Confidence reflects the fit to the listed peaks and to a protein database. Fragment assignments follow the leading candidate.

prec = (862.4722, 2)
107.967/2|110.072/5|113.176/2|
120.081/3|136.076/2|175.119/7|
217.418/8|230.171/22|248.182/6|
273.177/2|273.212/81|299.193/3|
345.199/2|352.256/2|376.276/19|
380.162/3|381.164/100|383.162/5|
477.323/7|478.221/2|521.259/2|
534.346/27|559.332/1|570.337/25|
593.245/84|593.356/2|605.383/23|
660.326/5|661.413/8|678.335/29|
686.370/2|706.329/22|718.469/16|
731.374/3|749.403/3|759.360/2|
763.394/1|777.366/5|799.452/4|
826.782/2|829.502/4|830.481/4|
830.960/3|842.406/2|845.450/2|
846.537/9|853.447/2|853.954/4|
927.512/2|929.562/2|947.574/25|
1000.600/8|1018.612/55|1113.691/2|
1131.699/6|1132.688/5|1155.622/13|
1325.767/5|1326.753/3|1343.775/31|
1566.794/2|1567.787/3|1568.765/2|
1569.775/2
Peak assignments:
| m/z | ion |
|---|---|
| 376.276 | y1 +K[+229.1629] |
| 477.323 | y2 +T |
| 534.346 | y3 +G |
| 605.383 | y4 +A |
| 718.469 | y5 +L |
| 947.574 | y7 +TQ |
| 1018.612 | y8 +A |
| 1131.699 | y9 +I |
| 1343.775 | y11 +PD |
| 381.164 | b1 +[+229.1629]-C[+47.9847] |
| 478.221 | b2 +P |
| 593.245 | b3 +D |
| 706.329 | b4 +I |
| 777.366 | b5 +A |
| 829.502 | y6-NH3 |
| 929.562 | y7-H2O |
| 1000.600 | y8-H2O |
| 1113.691 | y9-H2O |
| 1325.767 | y11-H2O |
| 1326.753 | y11-NH3 |
| 759.360 | b5-H2O |
| 678.335 | a4 |
| 853.954 | precursor-NH3²⁺ |
| 230.171 | cleaved tag |
Assignment: [+229.1629]-C[+47.9847]PDIATQLAGTK[+229.1629] (90%)
Modified residues: a TMT 6/10/11-plex tag on the N-terminus, trioxidation on C1 and a TMT 6/10/11-plex tag on K12 | Formula: C67[13C]8H128N16[15N]2O25S | Monoisotopic mass: 1722.9228 Da | Precursor mass error: +4.1 ppm | Protein match: Glutathione synthetase (Gss, P46413) | Position in protein: 294-305 | Taxon: Rattus norvegicus | Observed mass: 1722.930 Da | Order not shown by the fragments: T6-Q7

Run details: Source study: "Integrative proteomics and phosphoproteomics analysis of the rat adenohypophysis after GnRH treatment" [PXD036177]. Sample source (organism): Rattus norvegicus. Sample details: material: adenohypophysis; multiplexed conditions: negative control and GnRH (gonadorelin) treated. The protease used was trypsin. The fragmentation method was HCD, and the measurements were made on Q Exactive HF.